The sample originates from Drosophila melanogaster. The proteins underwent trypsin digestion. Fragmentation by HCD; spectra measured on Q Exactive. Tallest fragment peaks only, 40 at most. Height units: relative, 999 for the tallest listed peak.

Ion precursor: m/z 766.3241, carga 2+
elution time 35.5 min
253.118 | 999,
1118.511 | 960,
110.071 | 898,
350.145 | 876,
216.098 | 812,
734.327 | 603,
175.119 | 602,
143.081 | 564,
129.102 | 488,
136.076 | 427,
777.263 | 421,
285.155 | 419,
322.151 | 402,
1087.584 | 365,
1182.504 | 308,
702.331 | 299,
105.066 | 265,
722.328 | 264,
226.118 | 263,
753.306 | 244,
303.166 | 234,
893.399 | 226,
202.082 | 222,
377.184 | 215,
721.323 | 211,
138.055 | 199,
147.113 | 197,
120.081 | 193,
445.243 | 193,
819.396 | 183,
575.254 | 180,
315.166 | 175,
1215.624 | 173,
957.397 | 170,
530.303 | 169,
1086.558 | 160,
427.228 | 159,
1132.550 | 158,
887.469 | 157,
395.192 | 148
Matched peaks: y_9-64 = 1118.511; Imm-H = 110.071; b_3 = 350.145; precursor-64(2+) = 734.327; y_1 = 175.119; a_3 = 322.151; y_9 = 1182.504; b_6 = 722.328; y_7-64 = 893.399; Imm-F = 120.081; b_5 = 575.254; y_7 = 957.397
Best hit: [Gln->pyro-Glu]-QTHPQFETM[Oxidation]EER
Posterior probability: 0.90
Mods: cyclisation to pyroglutamate on the N-terminus and oxidation on M9 | Elemental formula: C64H94N18O24S | Calculated monoisotopic mass: 1530.6409 Da | Bond coverage: 4 of 11 | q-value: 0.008 | Order not fixed by the main ion series: Q1-H3, P4-Q5, E7-E11